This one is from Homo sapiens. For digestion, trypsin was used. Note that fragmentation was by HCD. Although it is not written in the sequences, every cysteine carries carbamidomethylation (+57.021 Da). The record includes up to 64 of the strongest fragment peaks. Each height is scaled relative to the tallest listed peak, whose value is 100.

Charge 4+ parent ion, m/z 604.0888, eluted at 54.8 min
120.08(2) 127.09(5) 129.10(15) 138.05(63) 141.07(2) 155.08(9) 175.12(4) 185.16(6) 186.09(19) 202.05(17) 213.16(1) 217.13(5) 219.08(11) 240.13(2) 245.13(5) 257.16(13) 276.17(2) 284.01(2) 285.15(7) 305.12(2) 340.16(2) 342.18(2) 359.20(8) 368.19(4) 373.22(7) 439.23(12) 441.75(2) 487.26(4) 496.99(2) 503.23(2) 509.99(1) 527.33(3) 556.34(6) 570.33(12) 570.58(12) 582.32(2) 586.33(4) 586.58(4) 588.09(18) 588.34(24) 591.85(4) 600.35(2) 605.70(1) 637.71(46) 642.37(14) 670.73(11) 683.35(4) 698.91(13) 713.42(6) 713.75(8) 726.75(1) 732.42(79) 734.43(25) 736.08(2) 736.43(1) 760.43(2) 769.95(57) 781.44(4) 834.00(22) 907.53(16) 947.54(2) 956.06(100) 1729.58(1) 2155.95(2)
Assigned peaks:
y1+ +R 175.12
y3+ +PS 359.20
y4+ +Q 487.26
y5+ +I 600.35
y6+ +L 713.42
y9++ +RLA 527.33
y10++ +E 591.85
y11++ +T 642.37
y12++ +L 698.91
y13++ +A 734.43
y14++ +A 769.95
y15++ +K 834.00
y15+++ 556.34
y16++ +F 907.53
y17++ +P 956.06
y17+++ 637.71
y18+++ +V 670.73
y21+++ +GGA 732.42
y22+++ +M(ox) 781.44
y22++++ 586.33
b2+ +AM(ox) 219.08
b6+ 503.23
y2-NH3+ 245.13
y3-NH3+ 342.18
y17-NH3++ 947.54
b2-CH4SO+ 155.08
b5-CH4SO+ 340.16
b6-CH4SO+ 439.23
b8-CH4SO+ 683.35
p-CH4SO++++ 588.09
int(GGA) 186.09
int(FK) 276.17
int(GGAV) 285.15
int(PFK) 373.22
imm F 120.08
y22++++ iso1 586.58
p-CH4SO++++ iso1 588.34
Leading candidate: AM(ox)GGAVPFKAALTERLALIQPSR [0.99]
Modified residues: oxidation on M2 | Elemental formula: C107H181N31O30S | Mass error: -2.1 ppm | Intensity explained: 75% | Bond coverage: 17 of 22 | Source protein: Phosphoserine phosphatase (PSPH, P78330) | Residues whose order the peaks leave open: G3-A5, R15-A17, P21-S22